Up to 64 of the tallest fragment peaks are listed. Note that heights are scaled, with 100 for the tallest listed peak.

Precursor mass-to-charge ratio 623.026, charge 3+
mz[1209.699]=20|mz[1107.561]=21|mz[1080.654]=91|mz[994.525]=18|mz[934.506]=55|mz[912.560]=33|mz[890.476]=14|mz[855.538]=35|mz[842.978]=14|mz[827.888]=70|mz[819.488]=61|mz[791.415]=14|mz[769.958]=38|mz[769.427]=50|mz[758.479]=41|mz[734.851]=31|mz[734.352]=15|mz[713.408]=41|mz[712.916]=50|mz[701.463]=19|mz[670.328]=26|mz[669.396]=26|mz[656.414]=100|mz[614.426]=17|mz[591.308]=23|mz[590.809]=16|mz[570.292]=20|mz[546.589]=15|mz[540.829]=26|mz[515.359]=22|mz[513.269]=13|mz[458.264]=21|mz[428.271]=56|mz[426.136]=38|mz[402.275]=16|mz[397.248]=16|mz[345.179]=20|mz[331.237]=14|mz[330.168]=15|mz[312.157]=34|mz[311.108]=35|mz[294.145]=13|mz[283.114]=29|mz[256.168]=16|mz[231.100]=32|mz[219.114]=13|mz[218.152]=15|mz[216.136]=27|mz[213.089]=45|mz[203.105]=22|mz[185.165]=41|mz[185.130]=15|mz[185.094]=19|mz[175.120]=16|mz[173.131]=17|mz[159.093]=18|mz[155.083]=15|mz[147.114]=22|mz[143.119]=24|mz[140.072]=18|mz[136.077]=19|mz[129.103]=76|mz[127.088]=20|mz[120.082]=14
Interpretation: ETVISKEPAGPGSVIALAK - near certain, 99%
Modified residues: none
Formula: C83H143N21O27
Intensity explained: 43%
Bonds covered: 16 of 18
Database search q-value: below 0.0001
Measured neutral mass: 1866.056 Da
Order not shown by the fragments: E1-T2, P8-A9
Fragment annotation: 147.114 is y(1)+; 218.152 is y(2)+; 331.237 is y(3)+; 402.275 is y(4)+; 515.359 is y(5)+; 614.426 is y(6)+; 701.463 is y(7)+; 758.479 is y(8)+; 855.538 is y(9)+; 428.271 is y(9)++; 912.560 is y(10)+; 1080.654 is y(12)+; 540.829 is y(12)++; 1209.699 is y(13)+; 669.396 is y(14)++; 712.916 is y(15)++; 231.100 is b(2)+; 330.168 is b(3)+; 129.103 is y(1)-H2O+; 213.089 is b(2)-H2O+; 312.157 is b(3)-H2O+; 994.525 is b(10)-H2O+; 203.105 is a(2)+; 256.168 is ALA internal; 345.179 is SKE internal; 458.264 is ISKE internal

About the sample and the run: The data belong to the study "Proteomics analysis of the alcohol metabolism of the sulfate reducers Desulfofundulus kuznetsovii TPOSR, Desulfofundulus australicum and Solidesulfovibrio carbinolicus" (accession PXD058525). Conditions of this sample: material: cells; genotype: wild type; treatment: electron donor: ethanol; dose: 20 mM; medium: sulfate basal medium with cobalt and vitamin B12; time: mid-exponential phase. Protein cleavage by trypsin. How were the spectra acquired? On Orbitrap Exploris 480, using HCD.